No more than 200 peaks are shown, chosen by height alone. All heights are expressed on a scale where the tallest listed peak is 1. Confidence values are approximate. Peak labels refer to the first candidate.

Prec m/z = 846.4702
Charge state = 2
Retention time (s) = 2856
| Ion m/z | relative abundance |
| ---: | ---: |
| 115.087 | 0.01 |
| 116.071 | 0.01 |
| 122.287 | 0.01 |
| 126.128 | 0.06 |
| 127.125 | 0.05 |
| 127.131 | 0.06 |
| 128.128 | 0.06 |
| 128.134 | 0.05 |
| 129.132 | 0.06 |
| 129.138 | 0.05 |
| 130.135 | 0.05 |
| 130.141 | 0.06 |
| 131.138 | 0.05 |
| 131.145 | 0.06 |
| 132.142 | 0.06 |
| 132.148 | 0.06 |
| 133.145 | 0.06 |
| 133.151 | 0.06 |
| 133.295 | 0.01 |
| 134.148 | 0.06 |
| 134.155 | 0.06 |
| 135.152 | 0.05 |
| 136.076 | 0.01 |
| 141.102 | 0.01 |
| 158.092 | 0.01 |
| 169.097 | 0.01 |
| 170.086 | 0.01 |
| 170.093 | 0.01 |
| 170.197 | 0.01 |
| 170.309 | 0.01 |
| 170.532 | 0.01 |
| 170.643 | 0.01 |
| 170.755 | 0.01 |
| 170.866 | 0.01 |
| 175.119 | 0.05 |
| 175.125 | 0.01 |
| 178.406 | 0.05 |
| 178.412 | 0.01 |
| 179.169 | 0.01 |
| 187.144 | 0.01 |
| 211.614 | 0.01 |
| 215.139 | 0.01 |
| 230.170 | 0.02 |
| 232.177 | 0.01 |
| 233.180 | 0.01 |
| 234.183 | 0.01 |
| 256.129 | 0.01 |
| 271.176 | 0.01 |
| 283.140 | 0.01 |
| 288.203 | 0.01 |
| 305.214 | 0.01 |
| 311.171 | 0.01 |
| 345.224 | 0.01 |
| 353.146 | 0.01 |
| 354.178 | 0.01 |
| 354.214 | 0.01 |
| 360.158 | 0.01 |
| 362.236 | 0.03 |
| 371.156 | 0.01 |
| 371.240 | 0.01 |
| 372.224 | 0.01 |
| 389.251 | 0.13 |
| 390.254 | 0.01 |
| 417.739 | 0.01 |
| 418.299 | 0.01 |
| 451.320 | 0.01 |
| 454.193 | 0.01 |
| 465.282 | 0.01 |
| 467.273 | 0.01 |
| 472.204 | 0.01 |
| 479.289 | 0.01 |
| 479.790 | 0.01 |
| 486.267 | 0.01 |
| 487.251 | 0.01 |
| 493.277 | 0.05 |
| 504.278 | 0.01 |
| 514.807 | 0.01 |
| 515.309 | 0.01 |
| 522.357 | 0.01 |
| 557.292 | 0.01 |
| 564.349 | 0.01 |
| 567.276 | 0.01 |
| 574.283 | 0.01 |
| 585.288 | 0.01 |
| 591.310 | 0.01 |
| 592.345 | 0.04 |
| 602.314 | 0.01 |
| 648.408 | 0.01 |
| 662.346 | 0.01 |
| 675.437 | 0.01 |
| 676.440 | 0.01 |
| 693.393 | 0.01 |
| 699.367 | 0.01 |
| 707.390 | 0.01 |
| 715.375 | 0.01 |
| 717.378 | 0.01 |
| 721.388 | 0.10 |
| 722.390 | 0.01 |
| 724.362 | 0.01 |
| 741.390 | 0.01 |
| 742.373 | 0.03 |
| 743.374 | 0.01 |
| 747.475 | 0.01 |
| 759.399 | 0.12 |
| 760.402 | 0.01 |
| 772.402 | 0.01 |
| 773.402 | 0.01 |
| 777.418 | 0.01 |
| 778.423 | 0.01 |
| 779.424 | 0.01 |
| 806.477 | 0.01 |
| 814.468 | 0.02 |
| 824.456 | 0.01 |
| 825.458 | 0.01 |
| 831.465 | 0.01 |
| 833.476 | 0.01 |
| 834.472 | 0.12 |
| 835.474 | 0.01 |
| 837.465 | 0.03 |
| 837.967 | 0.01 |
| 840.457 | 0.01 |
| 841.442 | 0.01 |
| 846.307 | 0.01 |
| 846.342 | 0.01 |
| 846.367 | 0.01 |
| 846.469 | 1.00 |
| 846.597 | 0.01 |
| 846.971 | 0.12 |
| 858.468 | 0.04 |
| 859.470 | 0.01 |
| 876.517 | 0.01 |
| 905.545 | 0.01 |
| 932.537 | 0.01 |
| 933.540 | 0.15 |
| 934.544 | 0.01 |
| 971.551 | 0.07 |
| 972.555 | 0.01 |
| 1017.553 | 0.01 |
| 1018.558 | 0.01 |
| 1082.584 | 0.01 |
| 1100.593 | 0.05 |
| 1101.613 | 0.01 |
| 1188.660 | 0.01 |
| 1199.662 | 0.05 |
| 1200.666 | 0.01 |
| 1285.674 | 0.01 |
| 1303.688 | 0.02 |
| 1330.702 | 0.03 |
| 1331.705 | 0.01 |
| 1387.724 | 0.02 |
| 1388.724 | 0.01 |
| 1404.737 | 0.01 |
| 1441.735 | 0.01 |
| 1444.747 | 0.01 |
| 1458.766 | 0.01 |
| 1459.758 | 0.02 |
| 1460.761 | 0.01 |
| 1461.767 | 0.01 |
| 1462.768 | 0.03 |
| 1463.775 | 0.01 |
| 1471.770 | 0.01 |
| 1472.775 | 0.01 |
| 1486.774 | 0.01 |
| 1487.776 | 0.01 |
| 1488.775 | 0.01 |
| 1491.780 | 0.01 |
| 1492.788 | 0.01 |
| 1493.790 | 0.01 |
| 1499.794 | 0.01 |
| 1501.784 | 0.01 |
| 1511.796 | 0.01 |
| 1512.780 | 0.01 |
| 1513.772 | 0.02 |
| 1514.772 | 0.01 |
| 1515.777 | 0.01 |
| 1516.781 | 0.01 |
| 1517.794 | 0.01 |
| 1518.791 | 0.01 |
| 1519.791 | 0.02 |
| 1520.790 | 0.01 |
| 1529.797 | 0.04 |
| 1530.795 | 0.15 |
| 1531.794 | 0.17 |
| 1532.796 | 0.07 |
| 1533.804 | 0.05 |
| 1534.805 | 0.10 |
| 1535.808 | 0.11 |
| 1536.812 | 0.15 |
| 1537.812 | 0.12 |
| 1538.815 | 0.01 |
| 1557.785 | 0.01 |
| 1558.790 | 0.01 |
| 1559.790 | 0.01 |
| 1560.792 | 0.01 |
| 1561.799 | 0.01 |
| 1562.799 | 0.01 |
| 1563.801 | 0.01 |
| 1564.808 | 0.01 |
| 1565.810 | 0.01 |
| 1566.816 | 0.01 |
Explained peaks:
175.119 y1 +R
288.203 y2 +L
389.251 y3 +T
504.278 y4 +D
591.310 y5 +S
662.346 y6 +A
759.399 y7 +P
858.468 y8 +V
971.551 y9 +L
1100.593 y10 +E
1199.662 y11 +V
1330.702 y12 +M
362.236 b1 +(tmtpro)-G
493.277 b2 +M
592.345 b3 +V
721.388 b4 +E
834.472 b5 +L
933.540 b6 +V
1188.660 b9 +PAS
1303.688 b10 +D
1404.737 b11 +T
158.092 y1-NH3
271.176 y2-NH3
371.240 y3-H2O
372.224 y3-NH3
486.267 y4-H2O
487.251 y4-NH3
574.283 y5-NH3
741.390 y7-H2O
742.373 y7-NH3
840.457 y8-H2O
841.442 y8-NH3
1082.584 y10-H2O
1285.674 b10-H2O
465.282 a2
564.349 a3
693.393 a4
806.477 a5
905.545 a6
837.465 p-H2O(2+)
846.469 p(2+)
141.102 PA-CO internal
169.097 PA internal
187.144 TL-CO internal
215.139 TL internal
256.129 PAS internal
360.158 MVE internal
371.156 PASD internal
472.204 PASDT internal
585.288 PASDTL internal
305.214 whole tag
126.128 tag reporter
127.125 tag reporter
127.131 tag reporter
128.128 tag reporter
128.134 tag reporter
129.132 tag reporter
129.138 tag reporter
130.135 tag reporter
130.141 tag reporter
131.138 tag reporter
131.145 tag reporter
132.142 tag reporter
132.148 tag reporter
133.145 tag reporter
133.151 tag reporter
134.148 tag reporter
134.155 tag reporter
135.152 tag reporter
390.254 y3 13C
722.390 b4 13C
743.374 y7-NH3 13C
760.402 y7 13C
835.474 b5 13C
837.967 p-H2O(2+) 13C
846.971 p(2+) 13C
859.470 y8 13C
934.544 b6 13C
972.555 y9 13C
1200.666 y11 13C
1331.705 y12 13C
Candidate: (tmtpro)-GMVELVPASDTLR - confident, 99%
Modified residues: a TMTpro tag on the N-terminus | Elemental formula: C67[13C]7H127N17[15N]2O23S | Precursor mass error: +0.6 ppm | Cleavages seen: 12 of 12

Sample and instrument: organism=Homo sapiens. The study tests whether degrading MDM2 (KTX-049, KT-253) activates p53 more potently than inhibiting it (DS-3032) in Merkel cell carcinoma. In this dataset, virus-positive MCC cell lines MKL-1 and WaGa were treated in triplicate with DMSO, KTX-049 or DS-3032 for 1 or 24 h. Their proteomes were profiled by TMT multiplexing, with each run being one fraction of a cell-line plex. For digestion, trypsin was used. The measurements used Orbitrap Fusion Lumos as the mass spectrometer and HCD for fragmentation.